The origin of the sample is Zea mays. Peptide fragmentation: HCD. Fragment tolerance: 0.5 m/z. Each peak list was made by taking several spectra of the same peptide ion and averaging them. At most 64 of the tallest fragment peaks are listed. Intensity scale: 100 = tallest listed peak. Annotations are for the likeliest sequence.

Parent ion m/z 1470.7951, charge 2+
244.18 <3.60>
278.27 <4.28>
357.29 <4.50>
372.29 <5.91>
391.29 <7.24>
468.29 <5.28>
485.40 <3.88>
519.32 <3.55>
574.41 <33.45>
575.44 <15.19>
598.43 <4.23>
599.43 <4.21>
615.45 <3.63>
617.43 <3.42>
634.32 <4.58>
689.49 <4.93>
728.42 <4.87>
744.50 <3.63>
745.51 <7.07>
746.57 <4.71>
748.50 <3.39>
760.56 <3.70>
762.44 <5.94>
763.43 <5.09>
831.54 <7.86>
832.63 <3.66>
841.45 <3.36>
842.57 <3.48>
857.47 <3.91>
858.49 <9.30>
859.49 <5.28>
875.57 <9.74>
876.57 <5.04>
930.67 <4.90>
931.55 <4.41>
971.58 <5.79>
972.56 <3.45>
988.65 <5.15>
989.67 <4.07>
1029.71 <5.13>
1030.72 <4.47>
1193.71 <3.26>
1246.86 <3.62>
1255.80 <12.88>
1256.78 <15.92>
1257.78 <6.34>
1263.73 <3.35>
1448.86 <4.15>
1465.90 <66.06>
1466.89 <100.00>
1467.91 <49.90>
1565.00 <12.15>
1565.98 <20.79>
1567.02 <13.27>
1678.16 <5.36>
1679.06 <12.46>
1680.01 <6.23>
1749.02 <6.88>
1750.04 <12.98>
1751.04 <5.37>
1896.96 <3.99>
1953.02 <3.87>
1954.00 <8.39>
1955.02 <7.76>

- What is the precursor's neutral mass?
  It comes to 2939.576 Da, via (m/z − 1.00728) × 2.

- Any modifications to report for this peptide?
  Nope.

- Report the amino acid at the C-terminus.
  Arginine [R].

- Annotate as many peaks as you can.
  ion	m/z
y6+	574.41
y7+	689.49
y8+	760.56
y9+	831.54
y10+	930.67
y11+	1029.71
y13+	1255.80
y15+	1465.90
y16+	1565.00
y17+	1678.16
y18+	1749.02
b2+	278.27
b3+	391.29
b4+	519.32
b5+	634.32
b6+	762.44
b7+	875.57
b8+	988.65
b11+	1263.73
y15-NH3+	1448.86
b5-NH3+	617.43
b6-H2O+	744.50
b6-NH3+	745.51
b7-H2O+	857.47
b7-NH3+	858.49
b8-NH3+	971.58
y6+ iso1	575.44
y9+ iso1	832.63
b7-NH3+ iso1	859.49
b7+ iso1	876.57
b8-NH3+ iso1	972.56
b8+ iso1	989.67

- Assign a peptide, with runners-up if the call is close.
  * NYLQDQLLGFALVPLPEVVAADGGTLAR (confidence 0.99)

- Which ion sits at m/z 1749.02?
  The ion observed at m/z 1749.02 is y18+. It represents the last 18 residues (ALVPLPEVVAADGGTLAR), charge 1+.